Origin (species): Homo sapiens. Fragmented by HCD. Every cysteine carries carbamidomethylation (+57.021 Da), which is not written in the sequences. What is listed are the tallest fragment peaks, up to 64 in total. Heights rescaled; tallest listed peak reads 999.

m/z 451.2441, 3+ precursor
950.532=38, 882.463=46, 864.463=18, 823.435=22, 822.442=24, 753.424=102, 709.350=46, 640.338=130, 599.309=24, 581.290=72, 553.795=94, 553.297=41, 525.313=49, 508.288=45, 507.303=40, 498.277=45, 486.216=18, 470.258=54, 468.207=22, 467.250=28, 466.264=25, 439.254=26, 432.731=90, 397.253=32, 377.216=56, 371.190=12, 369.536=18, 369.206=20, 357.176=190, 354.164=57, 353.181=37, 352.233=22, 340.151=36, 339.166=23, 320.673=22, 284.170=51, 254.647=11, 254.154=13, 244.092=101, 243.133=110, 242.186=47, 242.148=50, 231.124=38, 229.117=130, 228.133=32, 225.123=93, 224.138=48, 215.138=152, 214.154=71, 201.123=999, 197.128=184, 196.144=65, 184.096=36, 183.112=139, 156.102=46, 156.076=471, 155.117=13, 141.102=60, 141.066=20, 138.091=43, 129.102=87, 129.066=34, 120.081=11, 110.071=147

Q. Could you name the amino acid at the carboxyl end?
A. It is histidine (H).

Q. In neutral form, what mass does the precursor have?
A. Neutral mass: 1350.710 Da; formula: (m/z − 1.00728) × 3.

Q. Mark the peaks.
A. y1 +H (156.076) | y2 +K (284.170) | y3 +L (397.253) | y4 +Q (525.313) | y5 +D (640.338) | y5(2+) (320.673) | y6 +I (753.424) | y6(2+) (377.216) | y7 +E (882.463) | y8(2+) +L (498.277) | b2 +DL (229.117) | b3 +Q (357.176) | b4 +L (470.258) | b5 +E (599.309) | y4-H2O (507.303) | y4-NH3 (508.288) | y4-NH3(2+) (254.647) | y7-H2O (864.463) | y7-H2O(2+) (432.731) | y9-H2O(2+) (553.297) | y9-NH3(2+) (553.795) | b3-H2O (339.166) | b3-NH3 (340.151) | b5-H2O (581.290) | a2 (201.123) | LQ-CO internal (214.154) | LE-CO internal (215.138) | LE-H2O internal (225.123) | LQ internal (242.148) | LK internal (242.186) | LE internal (243.133) | DQ internal (244.092) | QLE-H2O internal (353.181) | QLE internal (371.190) | EIDQ internal (486.216) | immonium H (110.071)

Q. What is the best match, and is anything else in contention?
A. DLQLEIDQLKH
Est. probability: 99%

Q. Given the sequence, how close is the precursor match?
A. Calc. m/z 451.2454, error -2.9 ppm.

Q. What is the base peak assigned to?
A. The ion a2 accounts for m/z 201.123: the first 2 residues (DL), charge 1+, minus CO.